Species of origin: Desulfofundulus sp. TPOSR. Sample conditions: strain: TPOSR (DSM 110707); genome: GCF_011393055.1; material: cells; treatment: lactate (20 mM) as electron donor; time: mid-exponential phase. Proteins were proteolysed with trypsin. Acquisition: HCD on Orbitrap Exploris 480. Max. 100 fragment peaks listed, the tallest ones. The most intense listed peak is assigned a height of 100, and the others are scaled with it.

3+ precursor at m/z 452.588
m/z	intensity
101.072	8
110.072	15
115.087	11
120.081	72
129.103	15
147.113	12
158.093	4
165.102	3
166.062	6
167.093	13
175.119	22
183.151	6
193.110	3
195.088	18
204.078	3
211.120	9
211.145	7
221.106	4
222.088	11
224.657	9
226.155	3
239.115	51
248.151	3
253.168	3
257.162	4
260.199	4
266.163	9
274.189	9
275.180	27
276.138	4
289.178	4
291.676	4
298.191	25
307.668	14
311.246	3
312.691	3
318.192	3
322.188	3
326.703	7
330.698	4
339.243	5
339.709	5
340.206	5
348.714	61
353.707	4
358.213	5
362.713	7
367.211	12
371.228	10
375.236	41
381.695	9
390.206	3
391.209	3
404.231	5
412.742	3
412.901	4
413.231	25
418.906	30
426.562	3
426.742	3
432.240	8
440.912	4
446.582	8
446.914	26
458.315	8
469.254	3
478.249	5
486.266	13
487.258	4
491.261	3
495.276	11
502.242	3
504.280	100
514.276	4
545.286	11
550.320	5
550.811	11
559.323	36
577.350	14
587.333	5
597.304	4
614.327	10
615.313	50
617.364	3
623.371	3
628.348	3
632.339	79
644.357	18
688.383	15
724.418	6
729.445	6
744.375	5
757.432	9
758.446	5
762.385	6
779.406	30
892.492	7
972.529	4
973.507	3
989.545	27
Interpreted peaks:
175.119 → y_1
274.189 → y_2
375.236 → y_3
504.280 → y_4
632.339 → y_5
779.406 → y_6
390.206 → y_6^2
892.492 → y_7
989.545 → y_8
495.276 → y_8^2
559.323 → y_9^2
418.906 → y_10^3
239.115 → b_2
367.211 → b_3
577.350 → b_5
289.178 → b_5^2
724.418 → b_6
362.713 → b_6^2
426.742 → b_7^2
491.261 → b_8^2
158.093 → y_1-17
257.162 → y_2-17
358.213 → y_3-17
486.266 → y_4-18
487.258 → y_4-17
614.327 → y_5-18
615.313 → y_5-17
307.668 → y_5-18^2
762.385 → y_6-17
381.695 → y_6-17^2
550.320 → y_9-18^2
550.811 → y_9-17^2
221.106 → b_2-18
353.707 → b_6-18^2
211.120 → a_2
446.582 → precursor-18^3
446.914 → precursor-17^3
183.151 → int PL-28
211.145 → int PL
226.155 → int KP
266.163 → int HK
276.138 → int FQ
339.243 → int KPL
101.072 → immonium Q
110.072 → immonium H
120.081 → immonium F
Candidate sequences:
  THKPLFQETVR | 99%
Elemental formula: C61H98N18O17
Theoretical neutral mass: 1354.7357 Da
Backbone bonds with an ion: 10 of 10
Source protein: Heterodisulfide reductase subunit A (SAMN02745219_00967, A0A1M6DM15)
Order not fixed by the main ion series: none